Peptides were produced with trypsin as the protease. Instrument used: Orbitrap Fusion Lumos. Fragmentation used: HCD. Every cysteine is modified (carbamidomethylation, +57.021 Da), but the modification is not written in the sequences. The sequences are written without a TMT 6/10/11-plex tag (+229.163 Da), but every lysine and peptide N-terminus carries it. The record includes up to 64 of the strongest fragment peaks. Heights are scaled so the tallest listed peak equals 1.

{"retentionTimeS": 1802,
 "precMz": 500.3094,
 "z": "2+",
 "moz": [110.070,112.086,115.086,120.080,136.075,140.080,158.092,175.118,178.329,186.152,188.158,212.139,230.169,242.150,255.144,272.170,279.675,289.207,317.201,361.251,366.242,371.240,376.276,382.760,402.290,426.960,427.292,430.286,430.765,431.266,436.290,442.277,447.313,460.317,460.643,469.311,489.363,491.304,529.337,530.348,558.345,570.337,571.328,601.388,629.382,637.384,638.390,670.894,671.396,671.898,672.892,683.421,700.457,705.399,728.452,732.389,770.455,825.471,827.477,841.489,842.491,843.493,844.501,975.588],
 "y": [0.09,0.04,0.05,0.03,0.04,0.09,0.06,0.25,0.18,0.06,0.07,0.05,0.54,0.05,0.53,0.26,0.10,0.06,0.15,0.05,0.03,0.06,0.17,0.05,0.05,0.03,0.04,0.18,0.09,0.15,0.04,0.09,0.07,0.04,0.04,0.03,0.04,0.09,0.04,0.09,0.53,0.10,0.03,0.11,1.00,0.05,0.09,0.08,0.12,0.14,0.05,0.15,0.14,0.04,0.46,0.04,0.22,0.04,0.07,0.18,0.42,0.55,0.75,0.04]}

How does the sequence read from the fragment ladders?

The uncharged mass of the precursor at m/z 500.3094 (2+) is 998.604 Da.

y series, read from the C-terminus, beginning at water plus a proton (19.018):
y1 175.118: +156.100 = R
y2 272.170: +97.052 = P
y3 371.240: +99.070 = V
y4 442.277: +71.037 = A
y5 570.337: +128.060 = Q
y6 683.421: +113.084 = L/I
What remains between the final y ion and the whole peptide (MH+)? 316.19 = S with the terminal +229.16

The b series is read from the N-terminus and starts from a proton (1.007):
b1 317.201: +316.194 = S with the terminal +229.16
b2 430.286: +113.085 = L/I
b3 558.345: +128.059 = Q
b4 629.382: +71.037 = A
b5 728.452: +99.070 = V
From the last b ion to the whole peptide (MH+ - H2O): 253.15 = possibly P + R

Calculated mass 998.608 Da; matched peptide SLQAVPR. The masses do not tell L from I, so that choice is not read from the ladders.

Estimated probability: 0.99
Peak annotations: 175.118 y1 +R, 272.170 y2 +P, 371.240 y3 +V, 442.277 y4 +A, 570.337 y5 +Q, 683.421 y6 +L, 317.201 b1 +S, 430.286 b2 +L, 558.345 b3 +Q, 629.382 b4 +A, 728.452 b5 +V, 158.092 y1-NH3, 255.144 y2-NH3, 289.207 a1, 402.290 a2, 530.348 a3, 601.388 a4, 700.457 a5, 491.304 parent-H2O^2, 242.150 int(LQ), 112.086 imm R-NH3, 230.169 cleaved tag